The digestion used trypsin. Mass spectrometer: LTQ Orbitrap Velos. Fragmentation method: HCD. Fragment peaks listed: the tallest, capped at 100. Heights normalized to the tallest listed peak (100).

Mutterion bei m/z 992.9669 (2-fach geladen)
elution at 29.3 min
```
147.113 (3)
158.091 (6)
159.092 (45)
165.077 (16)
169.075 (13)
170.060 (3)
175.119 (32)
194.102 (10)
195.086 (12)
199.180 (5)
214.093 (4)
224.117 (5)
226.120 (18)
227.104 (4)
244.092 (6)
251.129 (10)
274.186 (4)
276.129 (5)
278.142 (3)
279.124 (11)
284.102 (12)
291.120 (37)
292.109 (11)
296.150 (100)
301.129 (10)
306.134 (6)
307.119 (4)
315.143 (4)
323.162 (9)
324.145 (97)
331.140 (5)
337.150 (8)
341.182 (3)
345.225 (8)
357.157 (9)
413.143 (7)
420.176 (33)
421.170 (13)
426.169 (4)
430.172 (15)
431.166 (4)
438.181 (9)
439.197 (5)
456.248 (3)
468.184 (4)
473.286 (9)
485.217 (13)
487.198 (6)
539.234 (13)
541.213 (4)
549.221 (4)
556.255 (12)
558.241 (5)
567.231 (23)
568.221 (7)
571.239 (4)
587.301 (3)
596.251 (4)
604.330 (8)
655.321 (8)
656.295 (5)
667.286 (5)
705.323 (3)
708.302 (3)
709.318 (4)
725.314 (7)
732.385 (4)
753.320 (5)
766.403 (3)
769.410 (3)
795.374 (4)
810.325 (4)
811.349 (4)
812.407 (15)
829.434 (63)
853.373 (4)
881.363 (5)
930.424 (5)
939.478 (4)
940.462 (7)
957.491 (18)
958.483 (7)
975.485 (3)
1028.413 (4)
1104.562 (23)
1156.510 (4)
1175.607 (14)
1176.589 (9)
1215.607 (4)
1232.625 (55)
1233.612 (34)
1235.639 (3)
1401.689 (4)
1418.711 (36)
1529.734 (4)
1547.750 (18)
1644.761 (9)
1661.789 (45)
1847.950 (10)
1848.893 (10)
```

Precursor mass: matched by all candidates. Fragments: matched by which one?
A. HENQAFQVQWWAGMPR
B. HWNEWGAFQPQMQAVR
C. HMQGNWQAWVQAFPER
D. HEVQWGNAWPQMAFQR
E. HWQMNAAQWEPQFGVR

Result: B, HWNEWGAFQPQMQAVR. How many b and y ions does each candidate match? 1 for A, 21 for B, 2 for C, 1 for D and 4 for E.

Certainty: 99%
Fragment annotation: 175.119 y1 | 274.186 y2 | 345.225 y3 | 473.286 y4 | 604.330 y5 | 732.385 y6 | 829.434 y7 | 957.491 y8 | 1104.562 y9 | 1175.607 y10 | 1232.625 y11 | 1418.711 y12 | 1547.750 y13 | 1661.789 y14 | 324.145 b2 | 438.181 b3 | 567.231 b4 | 753.320 b5 | 810.325 b6 | 881.363 b7 | 1156.510 b9 | 158.091 y1-NH3 | 456.248 y4-NH3 | 587.301 y5-NH3 | 812.407 y7-NH3 | 940.462 y8-NH3 | 1215.607 y11-NH3 | 1401.689 y12-NH3 | 1529.734 y13-H2O | 1644.761 y14-NH3 | 306.134 b2-H2O | 420.176 b3-H2O | 549.221 b4-H2O | 296.150 a2 | 539.234 a4 | 725.314 a5 | 853.373 a7 | 226.120 int(QP) | 244.092 int(NE) | 301.129 int(WN) | 315.143 int(WGA) | 357.157 int(PQM) | 430.172 int(WNE) | 485.217 int(QPQM) | 487.198 int(NEWG) | 556.255 int(PQMQA) | 655.321 int(PQMQAV) | 159.092 imm W